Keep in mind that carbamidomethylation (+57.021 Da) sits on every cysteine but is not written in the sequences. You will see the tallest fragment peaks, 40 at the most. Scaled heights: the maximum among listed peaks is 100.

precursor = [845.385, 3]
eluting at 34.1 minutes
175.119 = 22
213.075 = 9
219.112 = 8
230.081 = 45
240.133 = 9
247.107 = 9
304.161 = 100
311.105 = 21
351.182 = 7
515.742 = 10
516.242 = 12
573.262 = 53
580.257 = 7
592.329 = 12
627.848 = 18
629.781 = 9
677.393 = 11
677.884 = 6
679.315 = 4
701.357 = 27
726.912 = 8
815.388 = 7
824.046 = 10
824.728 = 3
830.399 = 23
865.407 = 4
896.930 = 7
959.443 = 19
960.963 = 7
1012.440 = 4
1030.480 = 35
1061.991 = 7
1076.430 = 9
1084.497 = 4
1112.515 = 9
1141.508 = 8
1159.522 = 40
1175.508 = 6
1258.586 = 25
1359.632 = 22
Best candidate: YM[Oxidation]TSDKYGNVTVEAEEKGPDER (confident, 99%)
Formula: C106H164N28O42S; Calculated monoisotopic mass: 2533.1279 Da; Observed mass: 2533.133 Da; Order not fixed by the main ion series: Y1-M2, S4-D5, G8-N9, P19-D20
Marked peaks: y1 175.119; b2-CH4SO 247.107; y2 304.161; b2 311.105; y6++ 351.182; y9++ 515.742; y4 516.242; y5 573.262; y10++ 580.257; b11-H2O++ 629.781; b12-H2O++ 679.315; y6 701.357; y15++ 815.388; prec-CH4SO+++ 824.046; y7 830.399; y16++ 896.930; y8 959.443; y17++ 960.963; b9-CH4SO 1012.440; y9 1030.480; y19++ 1061.991; b9 1076.430; y20++ 1112.515; y10-H2O 1141.508; y10 1159.522; b10 1175.508; y11 1258.586; y12 1359.632

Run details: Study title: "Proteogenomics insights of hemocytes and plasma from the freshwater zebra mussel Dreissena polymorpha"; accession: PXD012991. The sample analysed here came from Dreissena polymorpha. Protein cleavage by trypsin. Recorded on Q Exactive.